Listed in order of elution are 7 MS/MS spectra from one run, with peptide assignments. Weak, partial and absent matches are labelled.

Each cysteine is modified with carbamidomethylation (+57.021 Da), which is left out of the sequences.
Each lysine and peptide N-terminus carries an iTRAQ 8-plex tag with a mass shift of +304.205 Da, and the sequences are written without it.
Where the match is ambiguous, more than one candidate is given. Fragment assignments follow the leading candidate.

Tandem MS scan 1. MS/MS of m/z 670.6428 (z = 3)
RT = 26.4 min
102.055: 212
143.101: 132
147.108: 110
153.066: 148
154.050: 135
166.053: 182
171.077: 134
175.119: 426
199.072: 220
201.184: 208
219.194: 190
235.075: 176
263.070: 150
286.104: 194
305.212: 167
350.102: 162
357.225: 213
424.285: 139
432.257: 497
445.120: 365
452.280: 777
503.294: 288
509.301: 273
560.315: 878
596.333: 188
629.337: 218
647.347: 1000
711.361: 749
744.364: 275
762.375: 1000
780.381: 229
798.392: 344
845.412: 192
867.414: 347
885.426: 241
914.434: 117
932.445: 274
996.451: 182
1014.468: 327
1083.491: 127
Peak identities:
- 762.375: y(8)
- 647.347: y(7)
- 560.315: y(6)
- 452.280: b(1)
- 711.361: b(4)
- 432.257: y(4)
- 175.119: y(1)
- 867.414: b(6)-18
- 798.392: b(5)
- 1014.468: b(7)
- 503.294: y(5)
- 744.364: y(8)-18
- 932.445: y(10)-64
- 509.301: b(2)
- 885.426: b(6)
- 780.381: b(5)-18
- 629.337: y(7)-18
- 357.225: y(3)-18
- 102.055: imm(E)
- 845.412: y(9)-64
- 596.333: b(3)
- 235.075: int. SM(+15.99)
- 305.212: cleaved tag
- 350.102: int. SM(+15.99)D
- 263.070: int. M(+15.99)D
- 424.285: a(1)
- 1083.491: b(8)-18
What it could be:
  FGSDSSESM(+15.99)DSGAGSIR, good, 90%
Modifications: oxidation on M9

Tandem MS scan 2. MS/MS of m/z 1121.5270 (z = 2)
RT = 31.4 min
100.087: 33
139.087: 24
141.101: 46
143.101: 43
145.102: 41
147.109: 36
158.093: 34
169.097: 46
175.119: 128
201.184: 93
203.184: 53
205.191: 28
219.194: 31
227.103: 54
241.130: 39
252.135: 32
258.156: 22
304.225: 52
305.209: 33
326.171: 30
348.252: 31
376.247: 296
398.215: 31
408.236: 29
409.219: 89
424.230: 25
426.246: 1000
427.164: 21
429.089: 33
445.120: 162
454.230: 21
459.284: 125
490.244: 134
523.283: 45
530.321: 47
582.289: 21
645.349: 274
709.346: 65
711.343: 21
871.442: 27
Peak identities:
- 376.247: b(1)
- 645.349: b(4)-64
- 175.119: y(1)
- 459.284: b(2)-64
- 709.346: b(4)
- 530.321: b(3)-64
- 523.283: b(2)
- 158.093: y(1)-17
- 305.209: cleaved tag
- 348.252: a(1)
- 871.442: b(6)-64
What it could be:
  AM(+15.99)ADPEVQQIM(+31.99)SDPAMR, speculative, 25%
  AM(+15.99)ADPEVQQIMSDPAM(+31.99)R, speculative, 10%
These differ only in where the modification sits.

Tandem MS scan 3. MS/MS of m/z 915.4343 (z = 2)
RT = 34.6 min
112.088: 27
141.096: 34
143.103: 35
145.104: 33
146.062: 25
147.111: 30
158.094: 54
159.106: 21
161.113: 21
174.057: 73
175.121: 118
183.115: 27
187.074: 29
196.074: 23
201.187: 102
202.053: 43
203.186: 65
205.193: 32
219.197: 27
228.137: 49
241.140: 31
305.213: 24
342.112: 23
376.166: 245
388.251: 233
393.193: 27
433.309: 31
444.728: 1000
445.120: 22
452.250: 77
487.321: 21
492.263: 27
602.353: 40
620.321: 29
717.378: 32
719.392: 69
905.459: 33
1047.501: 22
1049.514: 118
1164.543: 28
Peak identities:
- 376.166: y(2)-17
- 175.121: y(1)
- 1049.514: y(9)
- 452.250: b(1)
- 719.392: y(5)
- 158.094: y(1)-17
- 228.137: int. VQ
- 602.353: b(3)-64
- 905.459: y(7)
- 717.378: b(4)-64
- 620.321: y(4)
- 187.074: int. GE
- 1164.543: y(10)
- 492.263: y(3)
- 393.193: y(2)
- 112.088: imm(R-17)
- 305.213: cleaved tag
- 1047.501: b(8)-64
- 487.321: b(2)-64
What it could be:
  M(+15.99)VDDGSGEVQVW(+31.99)R, good, 90%
Modifications: oxidation on M1 and dioxidation on W12

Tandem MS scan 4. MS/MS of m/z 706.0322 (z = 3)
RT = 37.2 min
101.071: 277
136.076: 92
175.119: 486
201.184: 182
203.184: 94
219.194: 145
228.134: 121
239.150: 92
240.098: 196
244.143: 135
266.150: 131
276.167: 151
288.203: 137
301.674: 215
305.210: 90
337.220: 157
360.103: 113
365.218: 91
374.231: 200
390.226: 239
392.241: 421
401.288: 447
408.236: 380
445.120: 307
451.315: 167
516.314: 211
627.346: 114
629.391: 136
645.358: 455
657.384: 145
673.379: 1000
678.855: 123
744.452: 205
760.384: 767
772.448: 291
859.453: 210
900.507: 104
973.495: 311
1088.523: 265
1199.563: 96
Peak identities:
- 673.379: b(4)
- 760.384: y(6)
- 175.119: y(1)
- 645.358: y(5)
- 401.288: y(3)
- 392.241: b(1)
- 973.495: y(8)
- 772.448: b(5)
- 101.071: imm(Q)
- 1088.523: y(9)
- 516.314: y(4)
- 859.453: y(7)
- 744.452: a(5)
- 288.203: y(2)
- 228.134: int. VQ
- 627.346: y(5)-18
- 360.103: int. DED
- 900.507: b(6)
- 1199.563: y(10)-17
- 305.210: cleaved tag
What it could be:
  SP(+15.99)PAVQQDNVDEDLIR, speculative, 35%
  SPP(+15.99)AVQQDNVDEDLIR, speculative, 35%
These differ only in where the modification sits.

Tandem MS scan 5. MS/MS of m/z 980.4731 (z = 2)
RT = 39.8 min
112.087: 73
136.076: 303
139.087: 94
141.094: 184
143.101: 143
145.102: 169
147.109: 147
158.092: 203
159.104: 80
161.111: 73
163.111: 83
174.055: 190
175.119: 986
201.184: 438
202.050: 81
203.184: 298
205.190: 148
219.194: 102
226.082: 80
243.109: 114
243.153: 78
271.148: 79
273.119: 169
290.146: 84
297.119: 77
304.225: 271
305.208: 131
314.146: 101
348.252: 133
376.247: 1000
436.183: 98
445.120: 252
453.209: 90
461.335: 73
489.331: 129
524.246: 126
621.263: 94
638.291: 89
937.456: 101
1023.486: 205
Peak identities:
- 376.247: b(1)
- 175.119: y(1)
- 136.076: imm(Y)
- 1023.486: y(9)
- 158.092: y(1)-17
- 273.119: y(2)-17
- 348.252: a(1)
- 305.208: cleaved tag
- 489.331: b(2)
- 524.246: y(4)
- 243.109: int. QN
- 314.146: int. QNA
- 937.456: b(5)
- 436.183: y(3)-17
- 621.263: y(5)-17
- 453.209: y(3)
- 638.291: y(5)
- 290.146: y(2)
- 461.335: a(2)
- 112.087: imm(R-17)
What it could be:
  ALW(+31.99)DDSGIQNAYDR, good, 85%
Modifications: dioxidation on W3

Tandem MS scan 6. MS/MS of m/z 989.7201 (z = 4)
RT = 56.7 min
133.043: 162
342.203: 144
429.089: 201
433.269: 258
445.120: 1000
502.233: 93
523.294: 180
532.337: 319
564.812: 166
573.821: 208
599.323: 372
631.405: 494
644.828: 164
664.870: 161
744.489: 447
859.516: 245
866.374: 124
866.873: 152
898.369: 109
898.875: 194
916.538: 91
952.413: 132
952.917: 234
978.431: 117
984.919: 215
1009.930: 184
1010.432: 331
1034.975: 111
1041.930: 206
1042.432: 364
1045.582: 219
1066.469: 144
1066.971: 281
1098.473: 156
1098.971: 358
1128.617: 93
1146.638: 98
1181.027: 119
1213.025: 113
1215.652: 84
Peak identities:
- 631.405: b(3)
- 744.489: b(4)
- 1042.432: y(17)(2+) M+1
- 1098.971: y(18)(2+) M+1
- 532.337: b(2)
- 433.269: b(1)
- 859.516: b(5)
- 1045.582: b(7)
- 1041.930: y(17)(2+)
- 898.875: y(14)(2+) M+1
- 133.043: imm(C(cam))
- 1098.473: y(18)(2+)
- 342.203: int. LLD
- 898.369: y(14)(2+)
- 1146.638: b(8)
- 502.233: int. CLLD
- 1128.617: b(8)-18
- 916.538: b(6)
What it could be:
  QVVIDGETCLLDILDTAGQEEYSAMRDQYM(+31.99)R, speculative, 25%
  QVVIDGETCLLDILDTAGQEEYSAM(+31.99)RDQYMR, speculative, 10%
These differ only in where the modification sits.

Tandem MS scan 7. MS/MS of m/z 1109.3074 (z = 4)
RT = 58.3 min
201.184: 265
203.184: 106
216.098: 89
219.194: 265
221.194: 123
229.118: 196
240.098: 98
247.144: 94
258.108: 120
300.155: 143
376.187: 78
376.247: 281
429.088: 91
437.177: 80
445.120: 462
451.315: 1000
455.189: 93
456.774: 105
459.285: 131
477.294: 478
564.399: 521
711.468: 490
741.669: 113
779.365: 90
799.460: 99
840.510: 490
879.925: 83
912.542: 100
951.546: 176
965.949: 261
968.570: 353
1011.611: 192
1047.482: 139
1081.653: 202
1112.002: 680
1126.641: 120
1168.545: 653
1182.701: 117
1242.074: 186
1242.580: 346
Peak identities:
- 451.315: y(1)
- 1112.002: b(17)(2+)
- 1168.545: b(18)(2+)
- 564.399: y(2)
- 840.510: y(4)
- 711.468: y(3)
- 477.294: b(2)
- 968.570: y(5)
- 1242.580: b(19)(2+) M+1
- 376.247: b(1)
- 965.949: b(15)(2+)
- 1081.653: y(6)
- 229.118: int. VE
- 1011.611: b(7)
- 1242.074: b(19)(2+)
- 951.546: y(5)-17
- 300.155: int. VEA
- 1047.482: b(16)(2+)
- 459.285: b(2)-18
- 258.108: int. EQ
- 1126.641: b(8)
- 1182.701: y(7)
- 912.542: b(6)
- 799.460: b(5)
- 240.098: int. EQ-18
- 247.144: int. FV
- 216.098: int. NT
- 879.925: b(13)(2+)
- 376.187: int. FVE
What it could be:
  ATPPQIVN(+0.98)GDHYCGDYELFVEAVEQNTLQEFLK, good, 90%
Modifications: deamidation on N8

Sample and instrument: The sample comes from Rattus rattus. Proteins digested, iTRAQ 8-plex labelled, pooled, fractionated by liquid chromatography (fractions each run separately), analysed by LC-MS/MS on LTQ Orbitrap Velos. Sample conditions: material: INS-1E insulinoma cells; strain: INS-1E. The protein sample was treated with trypsin for digestion. Setup: LTQ Orbitrap Velos, HCD.